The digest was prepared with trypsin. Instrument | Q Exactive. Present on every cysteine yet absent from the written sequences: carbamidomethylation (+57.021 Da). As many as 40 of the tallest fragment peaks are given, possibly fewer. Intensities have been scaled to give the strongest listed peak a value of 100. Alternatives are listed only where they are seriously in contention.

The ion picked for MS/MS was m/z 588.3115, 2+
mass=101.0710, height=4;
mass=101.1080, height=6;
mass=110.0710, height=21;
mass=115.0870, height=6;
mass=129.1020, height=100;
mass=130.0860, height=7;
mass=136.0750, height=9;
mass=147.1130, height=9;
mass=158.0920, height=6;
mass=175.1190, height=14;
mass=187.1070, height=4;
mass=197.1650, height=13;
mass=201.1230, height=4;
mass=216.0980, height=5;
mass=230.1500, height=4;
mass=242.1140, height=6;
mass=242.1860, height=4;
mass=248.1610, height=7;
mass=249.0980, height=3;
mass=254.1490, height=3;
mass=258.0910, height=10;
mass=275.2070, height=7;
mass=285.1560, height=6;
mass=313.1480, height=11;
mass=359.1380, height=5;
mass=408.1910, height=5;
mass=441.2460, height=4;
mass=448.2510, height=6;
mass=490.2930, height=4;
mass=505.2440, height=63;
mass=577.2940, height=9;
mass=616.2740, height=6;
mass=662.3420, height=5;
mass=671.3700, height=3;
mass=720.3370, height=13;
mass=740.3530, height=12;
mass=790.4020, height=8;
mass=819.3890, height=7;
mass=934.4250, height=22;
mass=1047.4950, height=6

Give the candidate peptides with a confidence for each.
KIDVSQPCTK
Confidence in the match: very strong

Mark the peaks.
Imm-Q at 101.0710, a1 at 101.1080, y1-H2O at 129.1020, y1-NH3 at 130.0860, y1 at 147.1130, y2-H2O at 230.1500, b2 at 242.1860, y2 at 248.1610, int. SQP at 313.1480, int. PCT at 359.1380, y3 at 408.1910, y4 at 505.2440, y5-NH3 at 616.2740, b6 at 671.3700, y6 at 720.3370, y7 at 819.3890, y8 at 934.4250, y9 at 1047.4950

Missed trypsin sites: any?
The peptide has 1, after K1.

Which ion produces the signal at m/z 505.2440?
The m/z 505.2440 peak is y4, meaning the last 4 residues (PCTK), charge 1+.

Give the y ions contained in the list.
y1, y2, y3, y4, y6, y7, y8 and y9.